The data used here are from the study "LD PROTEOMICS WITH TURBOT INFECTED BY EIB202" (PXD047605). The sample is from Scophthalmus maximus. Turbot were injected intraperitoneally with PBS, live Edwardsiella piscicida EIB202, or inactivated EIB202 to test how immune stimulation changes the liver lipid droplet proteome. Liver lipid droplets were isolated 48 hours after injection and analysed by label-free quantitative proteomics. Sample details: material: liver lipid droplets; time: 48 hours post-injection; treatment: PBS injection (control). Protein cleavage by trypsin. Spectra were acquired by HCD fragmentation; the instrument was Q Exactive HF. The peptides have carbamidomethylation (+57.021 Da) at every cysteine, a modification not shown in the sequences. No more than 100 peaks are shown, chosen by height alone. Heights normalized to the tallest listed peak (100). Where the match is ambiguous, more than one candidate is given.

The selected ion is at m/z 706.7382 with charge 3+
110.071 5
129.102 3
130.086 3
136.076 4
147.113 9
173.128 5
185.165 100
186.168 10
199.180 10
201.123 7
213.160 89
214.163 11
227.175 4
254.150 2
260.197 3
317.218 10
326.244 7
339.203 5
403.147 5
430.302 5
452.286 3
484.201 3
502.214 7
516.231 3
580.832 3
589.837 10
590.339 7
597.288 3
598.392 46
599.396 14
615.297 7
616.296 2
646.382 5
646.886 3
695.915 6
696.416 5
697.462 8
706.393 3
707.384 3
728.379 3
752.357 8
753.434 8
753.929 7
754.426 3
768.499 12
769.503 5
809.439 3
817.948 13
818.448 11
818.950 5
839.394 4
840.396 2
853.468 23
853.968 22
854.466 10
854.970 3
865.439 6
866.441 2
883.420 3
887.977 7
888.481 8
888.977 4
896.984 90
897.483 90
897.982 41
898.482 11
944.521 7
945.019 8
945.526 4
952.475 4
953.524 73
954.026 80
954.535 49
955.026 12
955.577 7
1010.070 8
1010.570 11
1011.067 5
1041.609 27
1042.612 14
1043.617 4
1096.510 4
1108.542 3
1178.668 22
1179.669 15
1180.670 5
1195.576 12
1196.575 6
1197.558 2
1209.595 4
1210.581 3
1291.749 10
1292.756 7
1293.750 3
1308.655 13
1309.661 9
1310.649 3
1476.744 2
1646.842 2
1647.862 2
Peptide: VLISAEDVLHSWAVPALGIK
Estimated confidence: 99%
Modified residues: none
Share of listed intensity explained: 88%
Bonds covered: 18 of 19
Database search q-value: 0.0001
Peak labels: imm. H 110.071, y1-H2O 129.102, y1-NH3 130.086, y1 147.113, internal IS-CO 173.128, a2 185.165, a2 M+1 186.168, internal LI-CO 199.180, internal IS 201.123, b2 213.160, b2 M+1 214.163, internal LI 227.175, y2 260.197, y3 317.218, b3 326.244, internal AVPA 339.203, internal SAED 403.147, y4 430.302, internal PALGI 452.286, y11-H2O^2 580.832, y11^2 589.837, y11^2 M+1 590.339, y6 598.392, y6 M+1 599.396, y12^2 646.382, y12^2 M+1 646.886, y13^2 695.915, y13^2 M+1 696.416, y7 697.462, b7 728.379, y14^2 753.434, y14^2 M+1 753.929, y14^2 M+2 754.426, y8 768.499, y8 M+1 769.503, b15^2 809.439, y15^2 817.948, y15^2 M+1 818.448, y15^2 M+2 818.950, y16^2 853.468, y16^2 M+1 853.968, y16^2 M+2 854.466, y16^2 M+3 854.970, y17-H2O^2 887.977, y17-H2O^2 M+1 888.481, y17-H2O^2 M+2 888.977, y17^2 896.984, y17^2 M+1 897.483, y17^2 M+2 897.982, y17^2 M+3 898.482, y18-H2O^2 944.521, y18-H2O^2 M+1 945.019, y18-H2O^2 M+2 945.526, y18^2 953.524, y18^2 M+1 954.026, y18^2 M+2 954.535, y19^2 1010.070, y19^2 M+1 1010.570, y19^2 M+2 1011.067, y10 1041.609, y10 M+1 1042.612, y10 M+2 1043.617, y11 1178.668, y11 M+1 1179.669, y11 M+2 1180.670, y12 1291.749, y12 M+1 1292.756, y12 M+2 1293.750